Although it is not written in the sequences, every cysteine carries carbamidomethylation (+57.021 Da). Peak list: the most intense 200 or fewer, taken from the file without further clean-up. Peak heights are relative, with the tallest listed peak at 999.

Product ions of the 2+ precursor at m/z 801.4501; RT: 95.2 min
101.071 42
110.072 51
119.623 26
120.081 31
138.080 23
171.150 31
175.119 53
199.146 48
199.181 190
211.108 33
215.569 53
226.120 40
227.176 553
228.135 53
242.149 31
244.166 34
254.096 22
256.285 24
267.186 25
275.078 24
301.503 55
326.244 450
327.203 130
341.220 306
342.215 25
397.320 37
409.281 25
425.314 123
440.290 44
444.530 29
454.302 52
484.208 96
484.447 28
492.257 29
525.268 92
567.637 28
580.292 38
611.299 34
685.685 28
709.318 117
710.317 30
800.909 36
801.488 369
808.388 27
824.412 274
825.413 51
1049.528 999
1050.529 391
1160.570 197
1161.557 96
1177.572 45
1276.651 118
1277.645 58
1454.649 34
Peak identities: 244.166 -> y2+ | 341.220 -> y3+ | 824.412 -> y7+ | 1049.528 -> y9+ | 525.268 -> y9++ | 1177.572 -> y10+ | 1276.651 -> y11+ | 227.176 -> b2+ | 326.244 -> b3+ | 425.314 -> b4+ | 1160.570 -> y10-NH3+ | 580.292 -> y10-H2O++ | 199.181 -> a2+ | 397.320 -> a4+ | 171.150 -> internal-VV-CO | 199.146 -> internal-VV | 226.120 -> internal-QP | 228.135 -> internal-VQ | 327.203 -> internal-VVQ | 440.290 -> internal-LVVQ | 484.208 -> internal-QPEE | 709.318 -> internal-PQPEEQ | 101.071 -> imm Q | 710.317 -> internal-PQPEEQ M+1 | 825.413 -> y7+ M+1 | 1050.529 -> y9+ M+1 | 1277.645 -> y11+ M+1
Match: LLVVQPQPEEQPPK
Assignment confidence: firm
Elemental formula: C73H120N18O22
Calculated monoisotopic mass: 1600.8825 Da
Explained intensity: 78%
Bond coverage: 7 of 13
Precursor neutral mass: 1600.886 Da
Order taken from the database: P6-Q7, P8-Q11, P13-K14

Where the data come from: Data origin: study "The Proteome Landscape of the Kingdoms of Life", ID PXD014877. The sample: organism: Gallus gallus; fraction: high-pH fraction 7. The protease here was trypsin. Acquisition: HCD on Q Exactive.